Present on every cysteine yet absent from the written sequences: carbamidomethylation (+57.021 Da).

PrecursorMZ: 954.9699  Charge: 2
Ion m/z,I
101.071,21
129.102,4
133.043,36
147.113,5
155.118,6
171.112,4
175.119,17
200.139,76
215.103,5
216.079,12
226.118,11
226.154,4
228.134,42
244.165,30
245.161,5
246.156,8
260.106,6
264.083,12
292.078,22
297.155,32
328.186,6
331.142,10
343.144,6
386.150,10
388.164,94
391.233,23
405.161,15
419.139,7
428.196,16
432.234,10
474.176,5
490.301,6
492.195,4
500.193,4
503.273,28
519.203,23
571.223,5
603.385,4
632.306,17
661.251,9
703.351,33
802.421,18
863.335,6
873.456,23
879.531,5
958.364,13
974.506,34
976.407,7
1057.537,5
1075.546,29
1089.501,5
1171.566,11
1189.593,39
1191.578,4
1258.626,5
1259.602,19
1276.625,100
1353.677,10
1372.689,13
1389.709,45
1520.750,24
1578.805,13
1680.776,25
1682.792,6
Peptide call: VACPQCNAEYLIVFPK - 90%
Formula: C86H133N21O24S2; Theoretical neutral mass: 1907.9274 Da; Precursor error: -1.1 ppm; Intensity explained: 17%; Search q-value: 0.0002
Annotated peaks: {"101.071": "immonium Q", "129.102": "y1-H2O+", "133.043": "immonium C(cam)", "147.113": "y1+", "171.112": "b2+", "226.154": "y2-H2O+", "244.165": "y2+", "331.142": "b3+", "391.233": "y3+", "428.196": "b4+", "490.301": "y4+", "603.385": "y5+", "879.531": "y7+", "1353.677": "y11+", "1578.805": "y13+"}

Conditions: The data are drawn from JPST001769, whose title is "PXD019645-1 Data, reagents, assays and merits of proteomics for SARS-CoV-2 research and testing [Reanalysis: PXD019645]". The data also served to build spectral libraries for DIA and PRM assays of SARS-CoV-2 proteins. Cleaved with trypsin. Spectrometer: Orbitrap Fusion Lumos.